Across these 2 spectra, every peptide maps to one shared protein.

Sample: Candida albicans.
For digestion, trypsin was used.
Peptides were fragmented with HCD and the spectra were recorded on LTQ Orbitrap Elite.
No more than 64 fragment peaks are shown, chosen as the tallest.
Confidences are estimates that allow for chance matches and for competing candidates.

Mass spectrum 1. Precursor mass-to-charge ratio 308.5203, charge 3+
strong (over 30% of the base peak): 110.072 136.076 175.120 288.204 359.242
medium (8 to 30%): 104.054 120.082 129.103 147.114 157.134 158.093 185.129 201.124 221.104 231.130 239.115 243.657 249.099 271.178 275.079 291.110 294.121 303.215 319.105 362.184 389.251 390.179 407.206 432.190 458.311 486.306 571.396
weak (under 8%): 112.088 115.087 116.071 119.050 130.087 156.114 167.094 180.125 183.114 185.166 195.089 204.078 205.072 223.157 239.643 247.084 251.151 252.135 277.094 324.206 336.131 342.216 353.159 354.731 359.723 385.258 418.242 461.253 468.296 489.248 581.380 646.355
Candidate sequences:
1. NTHLVAIR (almost certain, 99%)
Identified fragments: 359.242 (y3); 175.120 (y1); 288.204 (y2); 110.072 (imm(H)); 571.396 (y5); 458.311 (y4); 157.134 (internal-AI-CO); 158.093 (y1-NH3); 271.178 (y2-NH3); 221.104 (internal-TH-H2O); 239.115 (internal-TH); 185.129 (internal-AI); 342.216 (y3-NH3); 336.131 (b3-NH3); 353.159 (b3); 251.151 (internal-HL); 354.731 (y6^2+); 180.125 (y3^2+); 112.088 (imm(R-NH3)); 223.157 (internal-HL-CO)

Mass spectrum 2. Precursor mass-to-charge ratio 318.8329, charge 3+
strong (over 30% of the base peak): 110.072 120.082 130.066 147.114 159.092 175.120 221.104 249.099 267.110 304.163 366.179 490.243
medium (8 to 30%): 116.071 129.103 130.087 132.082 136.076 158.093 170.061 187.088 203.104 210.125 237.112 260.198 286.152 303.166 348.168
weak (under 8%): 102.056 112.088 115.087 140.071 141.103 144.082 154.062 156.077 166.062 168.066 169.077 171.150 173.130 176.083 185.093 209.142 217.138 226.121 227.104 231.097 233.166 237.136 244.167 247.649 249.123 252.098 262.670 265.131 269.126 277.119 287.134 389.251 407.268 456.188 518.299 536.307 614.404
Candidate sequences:
1. EHVVWER (highly likely, 95%)
Identified fragments: 159.092 (imm(W)); 249.099 (b2-H2O); 267.110 (b2); 304.163 (y2); 175.120 (y1); 366.179 (b3); 490.243 (y3); 110.072 (imm(H)); 286.152 (y2-H2O); 348.168 (b3-H2O); 237.112 (y3-NH3^2+); 158.093 (y1-NH3); 102.056 (a1); 287.134 (y2-NH3); 112.088 (imm(R-NH3)); 237.136 (internal-HV); 209.142 (internal-HV-CO)

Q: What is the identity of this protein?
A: Pho91p (PHO91, Q59VZ6).

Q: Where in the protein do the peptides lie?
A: EHVVWER (339-345), NTHLVAIR (636-643).

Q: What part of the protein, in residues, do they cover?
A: 15 of 860 residues; coverage 2%.